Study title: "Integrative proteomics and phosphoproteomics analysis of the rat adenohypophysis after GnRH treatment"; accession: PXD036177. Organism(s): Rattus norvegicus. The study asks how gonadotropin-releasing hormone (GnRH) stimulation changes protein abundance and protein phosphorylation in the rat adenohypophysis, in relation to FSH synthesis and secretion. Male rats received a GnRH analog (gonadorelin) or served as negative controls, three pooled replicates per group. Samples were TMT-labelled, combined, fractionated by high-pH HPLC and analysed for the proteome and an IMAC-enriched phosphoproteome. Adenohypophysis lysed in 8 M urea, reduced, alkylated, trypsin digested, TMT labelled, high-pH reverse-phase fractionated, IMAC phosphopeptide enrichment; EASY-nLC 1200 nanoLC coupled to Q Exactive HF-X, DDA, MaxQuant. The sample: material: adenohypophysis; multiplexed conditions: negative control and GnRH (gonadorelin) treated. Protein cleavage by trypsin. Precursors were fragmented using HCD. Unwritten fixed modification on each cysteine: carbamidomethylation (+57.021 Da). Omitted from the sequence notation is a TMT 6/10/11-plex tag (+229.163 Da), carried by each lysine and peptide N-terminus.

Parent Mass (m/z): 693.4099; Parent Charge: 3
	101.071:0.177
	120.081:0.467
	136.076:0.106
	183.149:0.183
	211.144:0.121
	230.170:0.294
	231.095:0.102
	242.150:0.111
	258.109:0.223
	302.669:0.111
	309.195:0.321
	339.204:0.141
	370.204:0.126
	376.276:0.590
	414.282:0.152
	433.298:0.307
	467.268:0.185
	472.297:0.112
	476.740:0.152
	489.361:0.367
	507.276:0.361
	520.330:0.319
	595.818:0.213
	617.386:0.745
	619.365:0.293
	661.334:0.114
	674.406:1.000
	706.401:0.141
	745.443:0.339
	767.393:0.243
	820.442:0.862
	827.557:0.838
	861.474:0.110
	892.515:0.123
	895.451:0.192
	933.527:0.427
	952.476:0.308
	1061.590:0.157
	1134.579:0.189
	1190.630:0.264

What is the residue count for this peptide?
It contains 14 residues.

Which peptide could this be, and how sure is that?
YNPYQGISVPLQLK [confident, 99%]

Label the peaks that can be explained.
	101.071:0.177 Imm-Q
	120.081:0.467 ?
	136.076:0.106 Imm-Y
	183.149:0.183 ?
	211.144:0.121 ?
	230.170:0.294 whole tag
	231.095:0.102 ?
	242.150:0.111 ?
	258.109:0.223 ?
	302.669:0.111 ?
	309.195:0.321 ?
	339.204:0.141 internal-PLQ
	370.204:0.126 ?
	376.276:0.590 y1
	414.282:0.152 y5²⁺
	433.298:0.307 ?
	467.268:0.185 ?
	472.297:0.112 ?
	476.740:0.152 ?
	489.361:0.367 y2
	507.276:0.361 b2
	520.330:0.319 ?
	595.818:0.213 ?
	617.386:0.745 ?
	619.365:0.293 ?
	661.334:0.114 ?
	674.406:1.000 ?
	706.401:0.141 ?
	745.443:0.339 ?
	767.393:0.243 b4
	820.442:0.862 ?
	827.557:0.838 y5
	861.474:0.110 ?
	892.515:0.123 ?
	895.451:0.192 b5
	933.527:0.427 ?
	952.476:0.308 b6
	1061.590:0.157 ?
	1134.579:0.189 b8-H2O
	1190.630:0.264 ?

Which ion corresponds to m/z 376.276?
Peak m/z 376.276 -> y1: the last residue (K), charge 1+.

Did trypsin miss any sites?
None.

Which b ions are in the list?
b2, b4, b5 and b6.

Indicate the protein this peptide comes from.
Secretogranin-2 (Scg2, P10362), residues 78 to 91.